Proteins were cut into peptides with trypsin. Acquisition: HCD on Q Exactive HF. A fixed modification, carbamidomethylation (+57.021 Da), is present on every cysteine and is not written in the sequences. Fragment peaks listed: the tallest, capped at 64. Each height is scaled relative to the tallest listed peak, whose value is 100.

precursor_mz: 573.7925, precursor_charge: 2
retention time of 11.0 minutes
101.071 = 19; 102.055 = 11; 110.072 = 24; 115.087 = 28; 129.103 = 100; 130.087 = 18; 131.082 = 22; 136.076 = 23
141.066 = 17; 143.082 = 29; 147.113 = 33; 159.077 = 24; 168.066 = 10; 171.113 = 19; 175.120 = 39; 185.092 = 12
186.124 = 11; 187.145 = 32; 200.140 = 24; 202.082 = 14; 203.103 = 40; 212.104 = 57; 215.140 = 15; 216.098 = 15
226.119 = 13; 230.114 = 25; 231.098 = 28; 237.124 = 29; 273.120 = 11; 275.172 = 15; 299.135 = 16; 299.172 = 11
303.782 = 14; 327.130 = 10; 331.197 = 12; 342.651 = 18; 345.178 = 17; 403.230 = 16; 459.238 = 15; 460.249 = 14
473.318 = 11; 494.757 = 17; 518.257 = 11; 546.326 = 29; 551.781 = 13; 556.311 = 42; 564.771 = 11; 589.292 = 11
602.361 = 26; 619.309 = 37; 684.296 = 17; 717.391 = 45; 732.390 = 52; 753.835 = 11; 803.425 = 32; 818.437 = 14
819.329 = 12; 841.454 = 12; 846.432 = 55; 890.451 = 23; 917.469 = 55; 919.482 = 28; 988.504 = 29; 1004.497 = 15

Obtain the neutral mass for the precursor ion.
1145.570 Da, which is the difference m/z − 1.00728 multiplied by 2.

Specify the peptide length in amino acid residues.
12 residues long.

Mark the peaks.
129.10 → y1-H2O
732.39 → y7
619.31 → y6
147.11 → y1
803.43 → y8
143.08 → b2
115.09 → a2
200.14 → y2-H2O
890.45 → y9
101.07 → immonium Q
130.09 → y1-NH3
403.23 → y4
1004.50 → y10
275.17 → y3
273.12 → internal ANS
518.26 → y5
327.13 → b4-NH3

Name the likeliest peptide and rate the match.
  AANSAITDQGAK: 99%

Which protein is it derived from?
Bactericidal permeability-increasing protein-like (LOC116303524, A0A6P8IRD2, Actinia tenebrosa), residues 195 to 206.

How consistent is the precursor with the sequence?
The error is +2.4 ppm, given a calculated m/z of 573.7911.